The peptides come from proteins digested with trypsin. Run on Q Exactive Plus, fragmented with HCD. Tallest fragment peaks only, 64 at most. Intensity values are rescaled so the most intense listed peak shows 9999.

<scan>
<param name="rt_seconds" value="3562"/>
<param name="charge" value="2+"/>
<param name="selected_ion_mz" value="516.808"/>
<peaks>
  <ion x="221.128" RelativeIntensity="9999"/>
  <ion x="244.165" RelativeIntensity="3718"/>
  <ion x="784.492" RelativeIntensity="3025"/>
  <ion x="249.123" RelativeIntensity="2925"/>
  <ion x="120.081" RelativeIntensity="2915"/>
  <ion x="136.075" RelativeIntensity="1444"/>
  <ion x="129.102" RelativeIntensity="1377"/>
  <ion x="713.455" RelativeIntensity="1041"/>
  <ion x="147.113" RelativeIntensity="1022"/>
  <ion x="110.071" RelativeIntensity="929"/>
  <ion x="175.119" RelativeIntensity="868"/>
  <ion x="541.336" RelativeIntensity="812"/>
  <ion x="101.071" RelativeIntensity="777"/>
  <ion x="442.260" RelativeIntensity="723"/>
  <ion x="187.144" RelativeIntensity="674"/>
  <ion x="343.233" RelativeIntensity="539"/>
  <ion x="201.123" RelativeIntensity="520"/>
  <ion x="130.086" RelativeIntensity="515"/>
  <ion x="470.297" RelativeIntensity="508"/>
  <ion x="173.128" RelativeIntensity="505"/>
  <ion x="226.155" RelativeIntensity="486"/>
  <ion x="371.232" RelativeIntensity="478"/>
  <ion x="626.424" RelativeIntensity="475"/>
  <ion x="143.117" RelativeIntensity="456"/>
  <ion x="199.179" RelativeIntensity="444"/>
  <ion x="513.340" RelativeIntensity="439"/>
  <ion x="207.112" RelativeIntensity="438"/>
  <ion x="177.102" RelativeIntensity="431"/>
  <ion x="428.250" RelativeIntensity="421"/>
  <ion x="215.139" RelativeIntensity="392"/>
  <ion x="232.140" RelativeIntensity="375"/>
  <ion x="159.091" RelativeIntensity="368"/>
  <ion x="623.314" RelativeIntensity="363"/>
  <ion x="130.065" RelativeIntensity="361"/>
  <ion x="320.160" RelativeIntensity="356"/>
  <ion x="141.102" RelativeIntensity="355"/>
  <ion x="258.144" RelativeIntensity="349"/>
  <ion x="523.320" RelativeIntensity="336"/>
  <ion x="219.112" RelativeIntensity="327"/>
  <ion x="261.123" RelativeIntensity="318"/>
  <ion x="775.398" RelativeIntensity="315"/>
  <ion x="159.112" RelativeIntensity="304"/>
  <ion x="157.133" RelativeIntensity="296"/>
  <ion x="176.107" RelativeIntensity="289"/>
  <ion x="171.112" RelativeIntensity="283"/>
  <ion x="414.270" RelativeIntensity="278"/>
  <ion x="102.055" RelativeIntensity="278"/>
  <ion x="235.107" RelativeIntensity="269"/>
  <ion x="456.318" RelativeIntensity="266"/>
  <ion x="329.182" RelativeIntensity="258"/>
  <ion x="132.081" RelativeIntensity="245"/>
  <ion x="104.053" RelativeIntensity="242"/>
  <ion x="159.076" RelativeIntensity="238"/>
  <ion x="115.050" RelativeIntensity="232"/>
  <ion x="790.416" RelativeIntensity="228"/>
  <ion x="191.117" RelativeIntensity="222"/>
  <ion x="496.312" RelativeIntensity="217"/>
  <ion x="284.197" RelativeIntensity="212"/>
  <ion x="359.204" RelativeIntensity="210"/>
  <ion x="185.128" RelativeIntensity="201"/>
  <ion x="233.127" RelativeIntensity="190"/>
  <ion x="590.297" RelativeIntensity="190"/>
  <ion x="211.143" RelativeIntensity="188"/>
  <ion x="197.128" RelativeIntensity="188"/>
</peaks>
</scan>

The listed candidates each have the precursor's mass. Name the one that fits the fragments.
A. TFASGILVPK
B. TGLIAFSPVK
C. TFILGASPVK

A

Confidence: very strong
Marked peaks: 120.081 is immonium F, 129.102 is y1-H2O, 130.086 is y1-NH3, 143.117 is internal GI-CO, 147.113 is y1, 159.076 is internal AS, 171.112 is internal GI, 191.117 is internal FA-CO, 197.128 is internal VP, 219.112 is internal FA, 221.128 is a2, 226.155 is y2-H2O, 244.165 is y2, 249.123 is b2, 258.144 is internal SGI, 284.197 is internal GIL, 320.160 is b3, 329.182 is internal ASGI, 343.233 is y3, 456.318 is y4, 626.424 is y6, 713.455 is y7, 784.492 is y8